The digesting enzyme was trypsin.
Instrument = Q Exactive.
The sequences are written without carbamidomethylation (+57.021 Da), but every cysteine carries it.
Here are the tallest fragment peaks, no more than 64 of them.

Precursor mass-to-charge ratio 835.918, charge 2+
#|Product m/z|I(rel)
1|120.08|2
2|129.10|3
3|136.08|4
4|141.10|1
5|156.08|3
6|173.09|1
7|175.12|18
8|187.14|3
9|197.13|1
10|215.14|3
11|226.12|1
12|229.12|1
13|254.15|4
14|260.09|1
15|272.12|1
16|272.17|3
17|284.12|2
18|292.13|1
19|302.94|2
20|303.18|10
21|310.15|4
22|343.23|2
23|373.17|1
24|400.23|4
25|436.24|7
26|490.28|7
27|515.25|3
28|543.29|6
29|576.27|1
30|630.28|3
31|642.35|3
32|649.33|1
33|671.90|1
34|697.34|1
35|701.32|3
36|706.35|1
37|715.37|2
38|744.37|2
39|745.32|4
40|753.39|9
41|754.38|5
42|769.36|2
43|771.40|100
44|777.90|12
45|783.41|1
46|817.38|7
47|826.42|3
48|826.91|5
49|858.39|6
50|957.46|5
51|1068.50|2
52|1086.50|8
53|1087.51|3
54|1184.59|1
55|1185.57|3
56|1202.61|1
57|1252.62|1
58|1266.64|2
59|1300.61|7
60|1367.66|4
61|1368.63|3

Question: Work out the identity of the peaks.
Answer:
175.12 y1
400.23 y4
515.25 y5
630.28 y6
745.32 y7
858.39 y8
957.46 y9
1086.50 y10
1185.57 y11
1300.61 y12
215.14 b2
272.17 b3
1068.50 y10-18
197.13 b2-18
254.15 b3-18
187.14 a2
826.91 parent-18(2+)
226.12 internal GAP
272.12 internal GVD
373.17 internal TGVD

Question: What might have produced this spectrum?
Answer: LTGVDVEVIDDDGAPR
Conf.: secure, 99%
Alternative assignments: none

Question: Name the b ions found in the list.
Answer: b2 and b3.

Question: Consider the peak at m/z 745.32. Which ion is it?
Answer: mz=745.32; ion=y7; description=the last 7 residues (DDDGAPR), charge 1+